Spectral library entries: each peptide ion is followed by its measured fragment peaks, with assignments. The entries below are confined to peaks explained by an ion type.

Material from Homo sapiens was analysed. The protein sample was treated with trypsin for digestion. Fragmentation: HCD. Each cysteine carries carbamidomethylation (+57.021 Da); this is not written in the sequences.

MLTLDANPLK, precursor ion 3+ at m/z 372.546
129.104(0.17) y1-H2O
130.088(0.16) y1-NH3
147.114(0.36) y1
179.130(0.29) y3(2+)
183.151(0.36) PL-CO internal
186.089(0.08) AN internal
211.146(0.18) PL internal
217.139(0.15) a2
245.134(0.10) b2
260.199(0.27) y2
357.253(1.00) y3
441.258(0.13) b4-H2O
454.271(0.11) y4-NH3
471.297(0.14) y4
542.335(0.14) y5
556.285(0.52) b5-H2O
627.324(0.20) b6-H2O
657.363(0.10) y6
Reliability: firm

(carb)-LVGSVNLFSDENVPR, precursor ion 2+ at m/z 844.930
120.080(0.41) F immonium
129.102(0.33) a1
157.096(0.37) b1
175.118(0.35) y1
226.118(0.20) VGS-H2O internal
244.127(0.15) VGS internal
256.164(0.33) b2
272.170(0.87) y2
313.185(0.23) b3
382.206(0.37) b4-H2O
481.272(0.23) b5-H2O
485.283(0.15) y4
614.320(0.24) y5
726.416(0.24) b7
729.349(0.15) y6
816.376(0.60) y7
963.445(1.00) y8
1076.537(0.26) y9
1173.540(0.16) y10-NH3
1190.572(0.89) y10
1289.635(0.17) y11
1433.691(0.28) y13
Reliability: firm